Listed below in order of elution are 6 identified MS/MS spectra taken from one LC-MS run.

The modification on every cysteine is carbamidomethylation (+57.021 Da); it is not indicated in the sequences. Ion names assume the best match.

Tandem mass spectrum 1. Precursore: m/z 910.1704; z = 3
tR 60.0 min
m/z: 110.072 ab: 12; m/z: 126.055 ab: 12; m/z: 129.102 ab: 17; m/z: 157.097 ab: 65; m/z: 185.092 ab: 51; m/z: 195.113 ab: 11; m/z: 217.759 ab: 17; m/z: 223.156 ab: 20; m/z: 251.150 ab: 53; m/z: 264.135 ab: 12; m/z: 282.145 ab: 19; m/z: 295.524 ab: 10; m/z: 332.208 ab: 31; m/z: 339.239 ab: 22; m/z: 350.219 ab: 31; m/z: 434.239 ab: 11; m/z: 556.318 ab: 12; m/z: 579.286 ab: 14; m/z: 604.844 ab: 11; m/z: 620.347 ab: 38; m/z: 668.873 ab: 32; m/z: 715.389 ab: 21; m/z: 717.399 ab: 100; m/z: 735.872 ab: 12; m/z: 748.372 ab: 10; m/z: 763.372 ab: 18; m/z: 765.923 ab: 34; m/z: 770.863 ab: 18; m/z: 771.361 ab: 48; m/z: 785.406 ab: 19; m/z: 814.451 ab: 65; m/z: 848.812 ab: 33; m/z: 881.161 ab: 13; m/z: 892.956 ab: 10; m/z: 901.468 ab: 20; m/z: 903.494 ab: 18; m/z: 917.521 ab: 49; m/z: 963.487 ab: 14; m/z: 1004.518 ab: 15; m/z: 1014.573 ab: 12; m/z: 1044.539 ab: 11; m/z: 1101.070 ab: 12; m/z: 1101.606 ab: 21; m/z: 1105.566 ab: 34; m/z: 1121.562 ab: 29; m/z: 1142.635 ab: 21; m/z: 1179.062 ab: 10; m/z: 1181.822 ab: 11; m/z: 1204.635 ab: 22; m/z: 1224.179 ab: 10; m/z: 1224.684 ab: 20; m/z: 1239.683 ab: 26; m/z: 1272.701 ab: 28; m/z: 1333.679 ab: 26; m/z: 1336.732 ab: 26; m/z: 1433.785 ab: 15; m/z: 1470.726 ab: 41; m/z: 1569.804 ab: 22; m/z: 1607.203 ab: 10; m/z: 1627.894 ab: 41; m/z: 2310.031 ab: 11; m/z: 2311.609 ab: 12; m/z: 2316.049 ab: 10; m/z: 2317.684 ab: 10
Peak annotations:
  903.494 y9+
  1142.635 y12+ +PAA
  1239.683 y13+ +P
  620.347 y13++
  1336.732 y14+ +P
  668.873 y14++
  1433.785 y15+ +P
  717.399 y15++
  765.923 y16++ +P
  1627.894 y17+ +P
  814.451 y17++
  1224.179 y25++
  1272.701 y26++ +P
  848.812 y26+++
  881.161 y27+++ +P
  185.092 b2+ +SP
  282.145 b3+ +P
  763.372 b8+
  1101.606 b11+ +PLK
  264.135 b3-H2O+
  157.097 a2+
  195.113 PP internal
  339.239 PLK internal
  434.239 PPPAA internal
  579.286 PPAANQ internal
  1224.684 y25++ 13C
Putative peptide: SPPPAANQPLKPPPPPPAAPATPPAPPR (0.90)
Modified residues: none
Theoretical neutral mass: 2727.4861 Da
Matched intensity: 51%
Neutral mass: 2727.489 Da

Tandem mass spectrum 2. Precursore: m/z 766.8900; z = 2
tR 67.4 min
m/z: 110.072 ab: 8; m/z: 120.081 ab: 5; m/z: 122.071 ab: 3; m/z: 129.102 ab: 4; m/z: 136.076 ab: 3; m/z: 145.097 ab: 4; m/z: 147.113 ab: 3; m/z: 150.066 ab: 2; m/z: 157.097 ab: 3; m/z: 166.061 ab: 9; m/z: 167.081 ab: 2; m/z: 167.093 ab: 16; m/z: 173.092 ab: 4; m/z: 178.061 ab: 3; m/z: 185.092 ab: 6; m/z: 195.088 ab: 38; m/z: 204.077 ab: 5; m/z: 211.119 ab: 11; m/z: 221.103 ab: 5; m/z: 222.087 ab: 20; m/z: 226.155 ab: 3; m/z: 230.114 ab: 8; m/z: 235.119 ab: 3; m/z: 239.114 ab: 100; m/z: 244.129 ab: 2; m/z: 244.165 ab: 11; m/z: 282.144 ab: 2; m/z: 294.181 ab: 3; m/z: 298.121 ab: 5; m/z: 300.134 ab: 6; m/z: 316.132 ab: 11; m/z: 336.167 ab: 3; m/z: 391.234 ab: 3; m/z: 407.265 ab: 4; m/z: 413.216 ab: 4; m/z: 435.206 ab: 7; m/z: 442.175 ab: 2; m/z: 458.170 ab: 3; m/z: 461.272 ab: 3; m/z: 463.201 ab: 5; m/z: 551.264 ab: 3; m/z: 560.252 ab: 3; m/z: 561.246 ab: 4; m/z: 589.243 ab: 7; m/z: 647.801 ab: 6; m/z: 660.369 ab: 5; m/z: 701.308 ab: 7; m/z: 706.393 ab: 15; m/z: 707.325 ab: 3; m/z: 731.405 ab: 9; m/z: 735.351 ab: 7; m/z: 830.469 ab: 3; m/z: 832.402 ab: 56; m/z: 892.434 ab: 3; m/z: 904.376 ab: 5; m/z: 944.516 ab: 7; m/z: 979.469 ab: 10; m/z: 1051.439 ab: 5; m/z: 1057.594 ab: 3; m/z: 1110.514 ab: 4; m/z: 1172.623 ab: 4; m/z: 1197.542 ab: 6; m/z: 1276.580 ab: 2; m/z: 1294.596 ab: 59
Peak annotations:
  147.113 y1+ +K
  461.272 y4+ +NLS
  660.369 y6+ +AQ
  731.405 y7+ +A
  830.469 y8+ +V
  944.516 y9+ +N
  1057.594 y10+ +I
  1172.623 y11+ +D
  173.092 b2+ +TA
  230.114 b3+ +G
  129.102 y1-H2O+
  458.170 b5-H2O+
  145.097 a2+
Putative peptide: TAGMDINVAAQNLSK (0.90)
Modified residues: none
Theoretical neutral mass: 1531.7664 Da
Matched intensity: 10%
Neutral mass: 1531.765 Da

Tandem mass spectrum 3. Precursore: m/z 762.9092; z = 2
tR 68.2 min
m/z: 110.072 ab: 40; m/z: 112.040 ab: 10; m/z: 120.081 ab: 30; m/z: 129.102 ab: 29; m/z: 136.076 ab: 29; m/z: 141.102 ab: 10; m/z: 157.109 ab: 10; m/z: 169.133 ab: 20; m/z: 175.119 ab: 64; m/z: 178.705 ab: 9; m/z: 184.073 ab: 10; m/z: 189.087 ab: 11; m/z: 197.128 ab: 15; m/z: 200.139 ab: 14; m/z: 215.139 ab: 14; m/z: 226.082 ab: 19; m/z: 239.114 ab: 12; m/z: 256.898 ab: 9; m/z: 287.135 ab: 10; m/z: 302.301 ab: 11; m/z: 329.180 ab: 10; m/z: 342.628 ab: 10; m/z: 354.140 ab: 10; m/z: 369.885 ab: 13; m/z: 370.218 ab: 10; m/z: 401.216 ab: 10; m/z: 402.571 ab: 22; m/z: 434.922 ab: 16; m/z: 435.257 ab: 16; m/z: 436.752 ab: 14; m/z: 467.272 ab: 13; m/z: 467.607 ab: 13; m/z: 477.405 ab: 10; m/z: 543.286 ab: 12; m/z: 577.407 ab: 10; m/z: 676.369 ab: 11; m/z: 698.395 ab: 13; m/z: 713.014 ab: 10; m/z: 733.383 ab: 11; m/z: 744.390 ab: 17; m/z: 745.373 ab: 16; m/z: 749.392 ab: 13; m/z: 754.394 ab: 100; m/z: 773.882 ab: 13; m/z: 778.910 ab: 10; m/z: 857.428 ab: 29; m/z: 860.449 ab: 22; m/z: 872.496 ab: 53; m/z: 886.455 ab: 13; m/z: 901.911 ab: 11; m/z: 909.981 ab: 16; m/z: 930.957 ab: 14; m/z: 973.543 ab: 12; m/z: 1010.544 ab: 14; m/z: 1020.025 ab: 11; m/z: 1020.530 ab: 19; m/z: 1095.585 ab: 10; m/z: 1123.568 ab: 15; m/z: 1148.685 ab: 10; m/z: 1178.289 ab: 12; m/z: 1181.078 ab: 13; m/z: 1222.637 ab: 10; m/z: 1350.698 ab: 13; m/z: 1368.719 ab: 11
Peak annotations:
  175.119 y1+ +R
  1010.544 y8+
  1368.719 y11+ +MQV
  733.383 b6+
  1123.568 b9+ +YQV
  1222.637 b10+ +V
  1350.698 b11+ +Q
  157.109 y1-H2O+
  754.394 precursor-NH3++
  120.081 imm. F
  136.076 imm. Y
Putative peptide: RMQVAFYQVVQR (0.99)
Modified residues: none
Theoretical neutral mass: 1523.8031 Da
Matched intensity: 28%
Neutral mass: 1523.804 Da

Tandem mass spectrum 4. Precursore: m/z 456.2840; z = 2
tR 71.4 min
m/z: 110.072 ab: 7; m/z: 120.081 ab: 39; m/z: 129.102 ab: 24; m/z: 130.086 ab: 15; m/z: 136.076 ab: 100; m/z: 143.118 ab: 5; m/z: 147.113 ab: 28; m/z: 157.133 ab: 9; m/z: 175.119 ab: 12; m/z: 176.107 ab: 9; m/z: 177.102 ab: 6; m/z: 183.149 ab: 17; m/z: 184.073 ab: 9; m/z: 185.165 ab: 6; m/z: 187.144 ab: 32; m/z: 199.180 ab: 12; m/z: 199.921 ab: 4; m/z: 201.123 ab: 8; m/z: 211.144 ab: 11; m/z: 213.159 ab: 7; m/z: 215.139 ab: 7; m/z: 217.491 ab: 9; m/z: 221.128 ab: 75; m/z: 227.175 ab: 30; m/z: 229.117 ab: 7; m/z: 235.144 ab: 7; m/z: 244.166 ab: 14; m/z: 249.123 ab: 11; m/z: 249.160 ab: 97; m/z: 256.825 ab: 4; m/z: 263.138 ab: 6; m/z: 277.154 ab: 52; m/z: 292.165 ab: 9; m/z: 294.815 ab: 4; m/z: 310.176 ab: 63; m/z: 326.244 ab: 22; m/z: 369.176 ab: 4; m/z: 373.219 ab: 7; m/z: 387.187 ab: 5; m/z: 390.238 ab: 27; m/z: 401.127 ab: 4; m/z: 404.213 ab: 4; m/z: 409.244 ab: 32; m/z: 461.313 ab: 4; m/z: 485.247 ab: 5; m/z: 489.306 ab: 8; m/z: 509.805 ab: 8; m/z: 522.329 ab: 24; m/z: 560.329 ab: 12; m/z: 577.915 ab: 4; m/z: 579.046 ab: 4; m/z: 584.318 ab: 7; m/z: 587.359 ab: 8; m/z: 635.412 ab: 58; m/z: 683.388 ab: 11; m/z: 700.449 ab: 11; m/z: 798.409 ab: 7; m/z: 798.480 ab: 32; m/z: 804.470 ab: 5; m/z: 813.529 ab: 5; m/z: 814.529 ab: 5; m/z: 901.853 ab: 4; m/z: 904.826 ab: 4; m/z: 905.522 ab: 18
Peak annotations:
  147.113 y1+ +K
  310.176 y2+ +Y
  409.244 y3+ +V
  522.329 y4+ +I
  635.412 y5+ +I
  798.480 y6+ +Y
  277.154 b2+ +IY
  390.238 b3+ +I
  129.102 y1-H2O+
  130.086 y1-NH3+
  292.165 y2-H2O+
  249.160 a2+
  185.165 IV-CO internal
  199.180 II-CO internal
  213.159 IV internal
  227.175 II internal
  235.144 VY-CO internal
  263.138 VY internal
  326.244 IIV internal
  489.306 YIIV internal
  136.076 imm. Y
Putative peptide: IYIIVYK (0.99)
Modified residues: none
Theoretical neutral mass: 910.5528 Da
Matched intensity: 60%
Neutral mass: 910.553 Da

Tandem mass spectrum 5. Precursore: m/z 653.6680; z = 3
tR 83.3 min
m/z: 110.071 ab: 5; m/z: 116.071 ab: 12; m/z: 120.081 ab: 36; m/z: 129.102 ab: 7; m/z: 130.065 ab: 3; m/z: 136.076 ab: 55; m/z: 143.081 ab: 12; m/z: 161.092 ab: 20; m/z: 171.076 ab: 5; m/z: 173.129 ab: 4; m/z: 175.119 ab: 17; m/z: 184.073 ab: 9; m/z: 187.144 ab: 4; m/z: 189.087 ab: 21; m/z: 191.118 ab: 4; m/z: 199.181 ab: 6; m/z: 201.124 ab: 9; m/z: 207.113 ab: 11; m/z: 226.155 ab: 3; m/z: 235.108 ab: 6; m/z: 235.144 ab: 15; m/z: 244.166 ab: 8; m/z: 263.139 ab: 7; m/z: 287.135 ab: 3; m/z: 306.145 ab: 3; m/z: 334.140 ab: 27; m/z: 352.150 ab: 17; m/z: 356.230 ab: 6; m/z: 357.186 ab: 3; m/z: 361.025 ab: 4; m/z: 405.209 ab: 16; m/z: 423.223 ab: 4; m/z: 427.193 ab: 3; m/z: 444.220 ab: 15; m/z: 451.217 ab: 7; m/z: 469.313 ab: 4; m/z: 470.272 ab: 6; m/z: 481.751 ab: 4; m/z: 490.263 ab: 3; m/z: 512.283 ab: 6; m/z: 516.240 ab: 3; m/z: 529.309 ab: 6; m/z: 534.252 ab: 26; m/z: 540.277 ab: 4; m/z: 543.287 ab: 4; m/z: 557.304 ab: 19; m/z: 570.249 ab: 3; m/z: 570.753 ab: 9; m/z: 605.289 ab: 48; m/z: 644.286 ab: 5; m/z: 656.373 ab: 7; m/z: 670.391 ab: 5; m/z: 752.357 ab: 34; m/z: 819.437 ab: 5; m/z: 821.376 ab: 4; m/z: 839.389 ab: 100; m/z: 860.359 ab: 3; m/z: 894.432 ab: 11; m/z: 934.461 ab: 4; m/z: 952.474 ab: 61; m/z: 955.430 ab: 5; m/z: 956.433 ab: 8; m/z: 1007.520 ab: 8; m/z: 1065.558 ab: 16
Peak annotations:
  175.119 y1+ +R
  405.209 y3+ +TE
  534.252 y4+ +E
  605.289 y5+ +A
  752.357 y6+ +F
  839.389 y7+ +S
  952.474 y8+ +I
  1065.558 y9+ +I
  189.087 b2+ +ST
  352.150 b3+ +Y
  451.217 b4+ +V
  894.432 b7+ +SNK(+114.04)
  1007.520 b8+ +I
  287.135 y2-NH3+
  516.240 y4-H2O+
  821.376 y7-H2O+
  934.461 y8-H2O+
  171.076 b2-H2O+
  334.140 b3-H2O+
  161.092 a2+
  423.223 a4+
  173.129 IS-CO internal
  201.124 IS internal
  207.113 SF-CO internal
  235.108 SF internal
  235.144 YV-CO internal
  263.139 YV internal
  306.145 SFA internal
  356.230 K(+114.04)I internal
  357.186 NK(+114.04) internal
  444.220 SNK(+114.04) internal
  469.313 K(+114.04)II internal
  470.272 NK(+114.04)I internal
  543.287 VSNK(+114.04) internal
  557.304 SNK(+114.04)I internal
  120.081 imm. F
  136.076 imm. Y
Putative peptide: STYVSNK(+114.04)IISFAETER (0.99)
Modified residues: a diglycine remnant of ubiquitin on K7
Theoretical neutral mass: 1957.9745 Da
Matched intensity: 81%
Neutral mass: 1957.982 Da

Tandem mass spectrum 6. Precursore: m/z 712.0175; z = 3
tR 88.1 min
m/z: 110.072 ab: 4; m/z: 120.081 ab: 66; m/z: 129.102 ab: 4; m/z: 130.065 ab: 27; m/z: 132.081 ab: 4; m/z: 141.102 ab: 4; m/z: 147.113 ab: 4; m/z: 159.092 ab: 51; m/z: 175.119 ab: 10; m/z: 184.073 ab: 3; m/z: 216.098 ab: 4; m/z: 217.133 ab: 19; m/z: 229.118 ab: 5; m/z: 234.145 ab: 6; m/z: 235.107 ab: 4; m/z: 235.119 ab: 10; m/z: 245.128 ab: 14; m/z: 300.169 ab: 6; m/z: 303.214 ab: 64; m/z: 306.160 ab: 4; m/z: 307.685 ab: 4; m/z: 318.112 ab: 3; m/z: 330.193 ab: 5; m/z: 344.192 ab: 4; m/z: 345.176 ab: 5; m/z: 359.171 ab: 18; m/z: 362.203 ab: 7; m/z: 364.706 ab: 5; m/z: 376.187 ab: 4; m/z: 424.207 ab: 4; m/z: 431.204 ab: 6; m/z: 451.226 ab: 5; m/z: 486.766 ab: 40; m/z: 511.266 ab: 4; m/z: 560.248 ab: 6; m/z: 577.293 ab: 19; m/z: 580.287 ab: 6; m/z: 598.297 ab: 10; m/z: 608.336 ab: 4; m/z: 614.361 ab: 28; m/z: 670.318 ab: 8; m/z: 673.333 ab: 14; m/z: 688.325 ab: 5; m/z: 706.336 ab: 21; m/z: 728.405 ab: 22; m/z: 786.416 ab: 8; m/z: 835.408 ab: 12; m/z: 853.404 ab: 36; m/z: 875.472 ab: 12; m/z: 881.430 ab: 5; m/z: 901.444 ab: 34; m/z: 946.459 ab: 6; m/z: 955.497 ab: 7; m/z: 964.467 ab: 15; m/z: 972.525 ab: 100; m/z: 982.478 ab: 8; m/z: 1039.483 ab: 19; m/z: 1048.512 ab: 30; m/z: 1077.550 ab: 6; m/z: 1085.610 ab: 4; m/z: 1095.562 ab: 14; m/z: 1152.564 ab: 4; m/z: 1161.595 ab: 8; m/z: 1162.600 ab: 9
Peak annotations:
  147.113 y1+ +K
  234.145 y2+ +S
  362.203 y3+ +Q
  577.293 y5+ +SQ
  706.336 y6+ +E
  853.404 y7+ +F
  1039.483 y8+ +W
  1152.564 y9+ +L
  235.119 b2+ +HP
  511.266 b4+ +LY
  598.297 b5+ +S
  881.430 b7+ +PW
  982.478 b8+ +T
  1095.562 b9+ +L
  129.102 y1-H2O+
  344.192 y3-H2O+
  345.176 y3-NH3+
  688.325 y6-H2O+
  330.193 b3-H2O+
  580.287 b5-H2O+
  964.467 b8-H2O+
  1077.550 b9-H2O+
  110.072 imm. H
  120.081 imm. F
  159.092 imm. W
Putative peptide: HPLYSPWTLWFESQQSK (0.99)
Modified residues: none
Theoretical neutral mass: 2133.0320 Da
Matched intensity: 37%
Neutral mass: 2133.031 Da

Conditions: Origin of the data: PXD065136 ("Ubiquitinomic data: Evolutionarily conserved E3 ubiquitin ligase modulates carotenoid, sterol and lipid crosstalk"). The sample was taken from Phaffia rhodozyma. The study asks how the E3 ubiquitin ligase PTR1 regulates carotenoid, sterol and lipid metabolism in the astaxanthin-producing yeast Xanthophyllomyces dendrorhous. Ubiquitinated peptides from wild-type strain CBS 6938 cells were compared with those from a PTR1-disrupted mutant. Protease used: trypsin. Run on Q Exactive HF-X, fragmented with HCD.